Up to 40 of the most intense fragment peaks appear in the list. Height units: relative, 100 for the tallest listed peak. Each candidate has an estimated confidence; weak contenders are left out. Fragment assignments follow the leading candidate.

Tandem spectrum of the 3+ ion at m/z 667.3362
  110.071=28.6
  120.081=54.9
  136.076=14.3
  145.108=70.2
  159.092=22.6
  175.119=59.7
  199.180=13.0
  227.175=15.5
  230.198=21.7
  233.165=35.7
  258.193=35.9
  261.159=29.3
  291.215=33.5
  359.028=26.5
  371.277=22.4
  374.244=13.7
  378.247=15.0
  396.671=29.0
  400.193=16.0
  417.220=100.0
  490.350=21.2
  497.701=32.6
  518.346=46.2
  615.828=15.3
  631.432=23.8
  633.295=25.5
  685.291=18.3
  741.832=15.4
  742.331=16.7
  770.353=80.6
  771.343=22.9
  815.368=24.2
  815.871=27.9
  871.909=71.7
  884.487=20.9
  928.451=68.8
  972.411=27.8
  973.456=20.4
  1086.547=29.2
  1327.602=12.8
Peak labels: y1 +R = 175.12, y3 +NQ = 417.22, y5 +TD = 633.30, y6 +H = 770.35, y8 +SD = 972.41, y11^2+ +FID(na) = 685.29, y12^2+ +I = 741.83, y13^2+ +F = 815.37, y14^2+ +L = 871.91, b1 +(itraq4)-I = 258.19, b2 +L = 371.28, b3 +F = 518.35, b4 +I = 631.43, y3-NH3 = 400.19, a1 = 230.20, a3 = 490.35, int LF-CO = 233.17, int LF = 261.16, int LFI = 374.24, imm H = 110.07, imm F = 120.08, intact tag = 145.11, y12^2+ M+1 = 742.33, y13^2+ M+1 = 815.87
Candidate: (itraq4)-ILFIFIDSDHTDNQR, carrying a sodium ion in place of a proton (+21.982 Da) at an undetermined site
P(correct): 0.90
Protein: Protein disulfide-isomerase (P4hb, P09103)
Position in protein: 288-302
Precursor neutral mass: 1998.987 Da

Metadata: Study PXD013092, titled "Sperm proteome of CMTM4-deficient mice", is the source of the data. This one is from Mus musculus. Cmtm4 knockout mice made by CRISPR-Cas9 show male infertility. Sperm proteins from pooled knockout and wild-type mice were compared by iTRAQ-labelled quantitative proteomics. Digestion: trypsin. The experiment used Q Exactive as its mass spectrometer.